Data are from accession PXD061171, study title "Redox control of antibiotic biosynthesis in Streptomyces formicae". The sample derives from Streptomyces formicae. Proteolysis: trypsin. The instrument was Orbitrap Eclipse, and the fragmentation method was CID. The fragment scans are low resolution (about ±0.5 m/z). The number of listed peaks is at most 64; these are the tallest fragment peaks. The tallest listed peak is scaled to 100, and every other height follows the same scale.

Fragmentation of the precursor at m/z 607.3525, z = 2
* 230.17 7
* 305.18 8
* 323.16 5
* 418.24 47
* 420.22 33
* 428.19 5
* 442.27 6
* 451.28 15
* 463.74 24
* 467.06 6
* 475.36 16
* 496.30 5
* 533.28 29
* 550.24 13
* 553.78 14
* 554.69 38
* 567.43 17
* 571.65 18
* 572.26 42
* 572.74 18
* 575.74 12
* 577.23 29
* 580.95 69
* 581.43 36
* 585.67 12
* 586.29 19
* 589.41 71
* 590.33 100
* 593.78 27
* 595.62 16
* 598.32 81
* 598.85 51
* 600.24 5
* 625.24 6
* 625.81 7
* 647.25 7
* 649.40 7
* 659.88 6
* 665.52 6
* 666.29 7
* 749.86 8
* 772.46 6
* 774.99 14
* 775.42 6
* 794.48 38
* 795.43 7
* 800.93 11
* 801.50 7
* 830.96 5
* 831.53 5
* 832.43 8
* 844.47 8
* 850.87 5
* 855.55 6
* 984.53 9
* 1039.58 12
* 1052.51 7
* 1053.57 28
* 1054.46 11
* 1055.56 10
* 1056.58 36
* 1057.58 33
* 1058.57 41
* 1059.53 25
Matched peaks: 496.30 [y4], 567.43 [y5 +A], 666.29 [y6 +V], 794.48 [y7 +Q], 420.22 [b1 +(tmtpro)-D], 647.25 [b3 +QV], 855.55 [b5 +AH], 463.74 [b6²⁺ +A], 1039.58 [b7 +L], 550.24 [y5-NH3], 649.40 [y6-NH3], 598.32 [precursor-H2O²⁺], 795.43 [y7 iso1]
Leading candidate: (tmtpro)-DQVAHALR, 99%
Bond coverage: 7 of 7; Protein match: D-amino-acid oxidase (KY5_6952c, A0A291QJI0); Observed mass: 1212.690 Da